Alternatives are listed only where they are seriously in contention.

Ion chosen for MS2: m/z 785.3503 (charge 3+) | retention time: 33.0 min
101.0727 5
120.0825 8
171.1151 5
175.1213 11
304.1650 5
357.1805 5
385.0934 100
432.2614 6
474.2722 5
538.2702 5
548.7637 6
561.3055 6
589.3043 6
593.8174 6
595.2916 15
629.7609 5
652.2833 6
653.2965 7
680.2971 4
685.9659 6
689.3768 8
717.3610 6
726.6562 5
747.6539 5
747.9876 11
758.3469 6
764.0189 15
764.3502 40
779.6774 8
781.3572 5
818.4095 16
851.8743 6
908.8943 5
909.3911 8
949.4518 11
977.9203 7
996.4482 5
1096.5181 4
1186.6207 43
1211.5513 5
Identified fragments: imm Q = 101.0727; imm F = 120.0825; b2 = 171.1151; y1 = 175.1213; y2 = 304.1650; y3 = 432.2614; b5 = 538.2702; y8 2+ = 548.7637; y4 = 561.3055; b12 2+ = 629.7609; b6 = 653.2965; y19 3+ = 747.6539; y19 3+ isotope = 747.9876; p-CH4SO 3+ = 764.0189; p-CH4SO 3+ isotope = 764.3502; p-NH3 3+ = 779.6774; b8 = 781.3572; y6 = 818.4095; y15 2+ = 908.8943; y15 2+ isotope = 909.3911; y7 = 949.4518; b10 = 996.4482; y8 = 1096.5181; y9 = 1211.5513
Possible peptides:
  IGETHDGASQM(ox)DFMEQEKER, almost certain
Mods: oxidation on M11; Calculated monoisotopic mass: 2352.9951 Da; Precursor error: +14.4 ppm; Matched intensity: 47%; Bond coverage: 14 of 19; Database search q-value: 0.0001; Observed mass: 2353.029 Da

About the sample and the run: Cleaved with trypsin. Instrument and fragmentation method: Q Exactive HF-X, HCD.